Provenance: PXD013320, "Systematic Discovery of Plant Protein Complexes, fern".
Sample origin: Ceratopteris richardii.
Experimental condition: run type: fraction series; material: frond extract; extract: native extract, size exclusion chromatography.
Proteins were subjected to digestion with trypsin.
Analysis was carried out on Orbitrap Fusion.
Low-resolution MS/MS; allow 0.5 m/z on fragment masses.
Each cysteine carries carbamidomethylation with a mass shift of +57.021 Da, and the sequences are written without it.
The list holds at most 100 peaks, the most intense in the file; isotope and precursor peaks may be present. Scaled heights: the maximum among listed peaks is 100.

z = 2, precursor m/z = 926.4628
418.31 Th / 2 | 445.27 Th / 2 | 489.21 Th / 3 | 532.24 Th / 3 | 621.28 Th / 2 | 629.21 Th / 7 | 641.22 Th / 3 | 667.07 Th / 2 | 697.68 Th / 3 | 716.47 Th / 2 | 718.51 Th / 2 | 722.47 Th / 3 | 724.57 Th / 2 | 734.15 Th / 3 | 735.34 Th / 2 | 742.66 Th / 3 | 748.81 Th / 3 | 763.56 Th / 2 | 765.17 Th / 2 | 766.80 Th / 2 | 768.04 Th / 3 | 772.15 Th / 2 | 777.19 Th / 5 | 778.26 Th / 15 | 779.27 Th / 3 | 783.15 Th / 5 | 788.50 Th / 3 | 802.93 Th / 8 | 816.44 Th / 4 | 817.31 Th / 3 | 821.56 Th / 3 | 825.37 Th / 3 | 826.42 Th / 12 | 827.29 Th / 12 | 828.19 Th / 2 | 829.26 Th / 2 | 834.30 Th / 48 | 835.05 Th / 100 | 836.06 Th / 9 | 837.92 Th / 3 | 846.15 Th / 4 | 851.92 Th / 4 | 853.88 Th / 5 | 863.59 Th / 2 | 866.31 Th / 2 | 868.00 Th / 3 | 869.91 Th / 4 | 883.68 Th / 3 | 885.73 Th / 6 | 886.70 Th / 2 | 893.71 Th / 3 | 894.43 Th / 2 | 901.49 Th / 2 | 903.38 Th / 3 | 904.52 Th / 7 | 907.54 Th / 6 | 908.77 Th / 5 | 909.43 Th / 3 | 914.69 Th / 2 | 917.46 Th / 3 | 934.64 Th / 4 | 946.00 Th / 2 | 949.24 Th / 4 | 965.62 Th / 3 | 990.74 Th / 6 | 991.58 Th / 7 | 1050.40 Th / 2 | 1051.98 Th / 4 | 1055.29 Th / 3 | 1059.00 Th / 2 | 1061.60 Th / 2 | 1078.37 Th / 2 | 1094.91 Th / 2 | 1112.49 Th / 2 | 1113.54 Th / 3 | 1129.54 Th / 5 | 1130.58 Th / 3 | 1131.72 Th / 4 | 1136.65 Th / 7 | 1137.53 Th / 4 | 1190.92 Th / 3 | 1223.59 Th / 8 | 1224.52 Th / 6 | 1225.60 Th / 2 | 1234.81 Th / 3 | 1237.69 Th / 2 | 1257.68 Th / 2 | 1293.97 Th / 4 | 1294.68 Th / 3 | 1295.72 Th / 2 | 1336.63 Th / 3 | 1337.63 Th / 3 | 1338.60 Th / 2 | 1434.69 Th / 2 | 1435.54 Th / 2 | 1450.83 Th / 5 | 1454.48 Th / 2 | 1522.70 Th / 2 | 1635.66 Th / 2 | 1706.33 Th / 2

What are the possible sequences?
IAPSM[Oxidation]LSSDFANLAAEAK (0.99)

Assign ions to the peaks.
y16++ 834.30, y12 1223.59, b6 629.21, y12 13C 1224.52, y9 934.64, y13 13C 1337.63, y13 1336.63, y5 489.21, b14 13C 1435.54, b14 1434.69, y4 418.31

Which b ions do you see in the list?
b6 and b14.

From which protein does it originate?
Ribulose-phosphate 3-epimerase (KP509_25G026000, A0A8T2RNS3), residues 12 to 29; the same sequence is also encoded elsewhere (other genes: 1).

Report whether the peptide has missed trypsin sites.
Zero.

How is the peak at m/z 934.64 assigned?
The annotation at m/z 934.64 is y9, which stands for the last 9 residues (FANLAAEAK), charge 1+.